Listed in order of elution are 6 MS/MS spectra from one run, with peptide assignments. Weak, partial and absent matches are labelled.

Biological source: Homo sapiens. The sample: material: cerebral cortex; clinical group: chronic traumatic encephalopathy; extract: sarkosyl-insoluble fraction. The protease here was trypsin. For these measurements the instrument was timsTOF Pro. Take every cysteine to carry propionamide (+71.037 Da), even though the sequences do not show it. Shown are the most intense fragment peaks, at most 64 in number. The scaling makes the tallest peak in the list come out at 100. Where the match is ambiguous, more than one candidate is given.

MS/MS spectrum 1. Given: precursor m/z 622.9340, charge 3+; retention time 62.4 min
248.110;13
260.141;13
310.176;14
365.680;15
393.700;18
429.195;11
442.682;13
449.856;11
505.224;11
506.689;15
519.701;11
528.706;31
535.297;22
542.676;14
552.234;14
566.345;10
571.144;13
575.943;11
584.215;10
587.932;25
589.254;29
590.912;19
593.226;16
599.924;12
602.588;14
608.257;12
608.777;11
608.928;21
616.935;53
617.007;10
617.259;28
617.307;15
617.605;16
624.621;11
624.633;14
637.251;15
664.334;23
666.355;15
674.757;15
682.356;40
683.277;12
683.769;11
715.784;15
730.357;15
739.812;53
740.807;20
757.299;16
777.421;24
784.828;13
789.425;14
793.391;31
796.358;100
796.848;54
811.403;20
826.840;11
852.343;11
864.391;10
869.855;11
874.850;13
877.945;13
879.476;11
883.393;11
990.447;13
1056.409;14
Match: TCLLNETGDEPFQYK plus a calcium ion in place of two protons (+37.947 Da), site not determined
Confidence: 0.40
Annotation:
a2+ 248.110
y2+ 310.176
y14+++ 589.254
precursor-H2O+++ 616.935
precursor-NH3+++ 617.259
y11-NH3++ 674.757
y5+ 682.356
y11++ 683.277
y12++ 739.812
y6-H2O+ 793.391
y13++ 796.358
y6+ 811.403
y14-NH3++ 874.850
y14++ 883.393
b9+ 1056.409

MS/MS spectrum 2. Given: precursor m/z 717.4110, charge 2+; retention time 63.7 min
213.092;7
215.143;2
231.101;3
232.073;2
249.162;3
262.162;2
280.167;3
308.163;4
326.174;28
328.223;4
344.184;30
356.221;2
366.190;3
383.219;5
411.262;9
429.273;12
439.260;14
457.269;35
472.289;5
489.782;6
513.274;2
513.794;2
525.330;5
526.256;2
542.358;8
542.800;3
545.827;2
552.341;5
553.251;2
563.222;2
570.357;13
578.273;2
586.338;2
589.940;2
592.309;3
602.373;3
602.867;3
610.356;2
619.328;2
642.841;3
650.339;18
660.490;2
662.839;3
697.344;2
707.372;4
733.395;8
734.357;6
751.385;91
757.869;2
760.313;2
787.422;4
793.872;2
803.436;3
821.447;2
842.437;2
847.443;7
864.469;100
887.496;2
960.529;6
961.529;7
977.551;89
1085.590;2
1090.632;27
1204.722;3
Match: ETLILITN(-nh3)GLHAR
Confidence: 0.70
Annotation:
b2-H2O+ 213.092
b2+ 231.101
b3-H2O+ 326.174
int. TLI 328.223
b3+ 344.184
y3-NH3+ 366.190
y3+ 383.219
a4+ 429.273
b4-H2O+ 439.260
b4+ 457.269
a5+ 542.358
y10++ 545.827
b5-H2O+ 552.341
b5+ 570.357
y11++ 602.373
y6+ 650.339
y7-NH3+ 734.357
y7+ 751.385
y8-NH3+ 847.443
y8+ 864.469
y9-NH3+ 960.529
y9-NH3+ isotope 961.529
y9+ 977.551
y10+ 1090.632

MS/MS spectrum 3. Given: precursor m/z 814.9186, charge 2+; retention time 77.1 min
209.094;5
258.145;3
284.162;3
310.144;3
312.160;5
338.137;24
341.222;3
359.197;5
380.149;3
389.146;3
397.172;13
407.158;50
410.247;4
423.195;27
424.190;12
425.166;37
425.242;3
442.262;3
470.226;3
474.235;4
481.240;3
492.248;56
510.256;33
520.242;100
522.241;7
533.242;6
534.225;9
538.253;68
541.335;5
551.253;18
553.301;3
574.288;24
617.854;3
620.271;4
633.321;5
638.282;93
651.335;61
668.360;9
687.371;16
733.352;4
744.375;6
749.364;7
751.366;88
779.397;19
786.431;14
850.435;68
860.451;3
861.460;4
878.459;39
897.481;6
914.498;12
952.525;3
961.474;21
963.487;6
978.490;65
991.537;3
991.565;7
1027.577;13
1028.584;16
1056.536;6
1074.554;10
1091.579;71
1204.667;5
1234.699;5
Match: (pyro)-EPESILQVLSQM(ox)EK
Confidence: 0.75
Annotation:
b2+ 209.094
y2-H2O+ 258.145
a3+ 310.144
b3+ 338.137
a4+ 397.172
b4-H2O+ 407.158
y3+ 423.195
b4+ 425.166
y8-NH3++ 481.240
a5+ 510.256
b5-H2O+ 520.242
y4-H2O+ 533.242
y4-NH3+ 534.225
b5+ 538.253
y4+ 551.253
y5-CH4SO+ 574.288
y5-H2O+ 620.271
b6-H2O+ 633.321
y5+ 638.282
b6+ 651.335
int. PESILQ 668.360
y6-CH4SO+ 687.371
y6-H2O+ 733.352
y6+ 751.366
b7+ 779.397
y7+ 850.435
b8-H2O+ 860.451
b8+ 878.459
y8-CH4SO+ 914.498
y8-NH3+ 961.474
y8+ 978.490
b9+ 991.537
y9-CH4SO+ 1027.577
y9-CH4SO+ isotope 1028.584
y9-NH3+ 1074.554
y9+ 1091.579
y10+ 1204.667

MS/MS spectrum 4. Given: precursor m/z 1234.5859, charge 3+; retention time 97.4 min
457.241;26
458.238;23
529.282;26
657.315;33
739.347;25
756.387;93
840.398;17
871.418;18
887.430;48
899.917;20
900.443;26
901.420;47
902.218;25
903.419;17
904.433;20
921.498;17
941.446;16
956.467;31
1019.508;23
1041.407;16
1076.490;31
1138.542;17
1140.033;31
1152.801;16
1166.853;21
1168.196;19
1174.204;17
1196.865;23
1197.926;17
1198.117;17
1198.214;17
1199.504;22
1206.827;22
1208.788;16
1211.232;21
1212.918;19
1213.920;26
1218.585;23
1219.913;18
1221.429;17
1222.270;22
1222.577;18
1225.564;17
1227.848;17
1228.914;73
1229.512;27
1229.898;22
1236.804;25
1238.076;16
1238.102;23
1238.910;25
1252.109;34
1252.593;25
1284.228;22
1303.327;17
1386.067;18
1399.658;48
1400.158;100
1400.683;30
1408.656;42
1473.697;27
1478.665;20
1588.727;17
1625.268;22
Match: IAGTNAEVM(ox)PAQWEFQIGPCEGISMGDHLWVAR at M+1
Confidence: 0.35
Close rivals: IAGTNAEVM(ox)PAQWEFQ(deam)IGPCEGISMGDHLWVAR, probability 0.15; IAGTNAEVM(ox)PAQ(deam)WEFQIGPCEGISMGDHLWVAR, probability 0.05
Annotation, taking the likeliest candidate:
b5+ 457.241
b7+ 657.315
b8+ 756.387
y15++ 871.418
y16++ 899.917
b9+ 903.419
y17++ 956.467
precursor-CH4SO+++ 1212.918
y24++ 1399.658
y24++ isotope 1400.158

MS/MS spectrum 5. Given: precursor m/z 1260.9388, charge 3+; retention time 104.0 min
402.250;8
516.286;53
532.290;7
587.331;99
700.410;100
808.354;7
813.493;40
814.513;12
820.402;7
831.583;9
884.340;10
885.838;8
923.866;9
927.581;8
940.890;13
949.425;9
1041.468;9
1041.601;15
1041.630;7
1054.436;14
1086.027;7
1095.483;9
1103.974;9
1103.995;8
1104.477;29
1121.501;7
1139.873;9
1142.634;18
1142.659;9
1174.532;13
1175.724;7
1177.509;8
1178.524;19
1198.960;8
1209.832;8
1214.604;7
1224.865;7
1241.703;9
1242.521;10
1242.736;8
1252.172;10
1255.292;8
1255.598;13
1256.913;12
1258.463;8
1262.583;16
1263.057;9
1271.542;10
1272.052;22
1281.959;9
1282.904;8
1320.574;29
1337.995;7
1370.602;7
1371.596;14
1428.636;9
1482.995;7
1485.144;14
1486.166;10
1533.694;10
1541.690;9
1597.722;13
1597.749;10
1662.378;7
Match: (fo)-EIYCHMTCATDTNNIQVVFDAVTDIIIANNLR
Confidence: 0.10
Close rivals: EIYCHMTCAT(fo)DTNNIQVVFDAVTDIIIANNLR, probability 0.05; EIYCHMTCATDT(fo)NNIQVVFDAVTDIIIANNLR, probability 0.05; EIYCHMT(fo)CATDTNNIQVVFDAVTDIIIANNLR, probability 0.05
The site of the modification is ambiguous.
Annotation, taking the likeliest candidate:
y3+ 402.250
y4+ 516.286
y5+ 587.331
y6+ 700.410
y7+ 813.493
b14++ 884.340
b15++ 940.890
y9+ 1041.601
b17++ 1054.436
b18-NH3++ 1095.483
b18++ 1103.974
y10+ 1142.659
b19++ 1177.509
y11+ 1241.703
b23++ 1370.602
b27++ 1597.749

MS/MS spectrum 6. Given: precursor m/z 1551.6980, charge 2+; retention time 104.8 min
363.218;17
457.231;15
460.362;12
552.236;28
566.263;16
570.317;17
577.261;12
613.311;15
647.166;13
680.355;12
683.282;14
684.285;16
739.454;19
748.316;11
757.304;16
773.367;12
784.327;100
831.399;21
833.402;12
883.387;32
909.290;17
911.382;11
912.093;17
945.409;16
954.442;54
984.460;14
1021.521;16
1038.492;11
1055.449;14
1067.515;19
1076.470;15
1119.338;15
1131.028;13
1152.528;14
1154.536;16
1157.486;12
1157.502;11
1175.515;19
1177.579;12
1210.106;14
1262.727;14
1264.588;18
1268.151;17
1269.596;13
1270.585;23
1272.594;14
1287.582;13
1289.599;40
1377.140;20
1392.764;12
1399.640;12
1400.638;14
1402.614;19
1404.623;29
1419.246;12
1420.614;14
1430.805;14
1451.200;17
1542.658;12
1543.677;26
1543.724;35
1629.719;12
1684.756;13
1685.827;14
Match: MDLIDLEDETIDAEVMN(deam)SLAVTMDDFR
Confidence: 0.65
Close rivals: MDLIDLEDETIDAEVMNSLAVTMDDFR at M+1, probability 0.15
The extra dalton could be deamidation or an isotope peak.
Annotation, taking the likeliest candidate:
int. DLID 457.231
y4+ 552.236
y5+ 683.282
y6+ 784.327
y7+ 883.387
b8+ 945.409
y8+ 954.442
y9+ 1067.515
y10+ 1154.536
b10-H2O+ 1157.502
b10+ 1175.515
y11+ 1269.596
b11-H2O+ 1270.585
y12+ 1400.638
b15-H2O+ 1684.756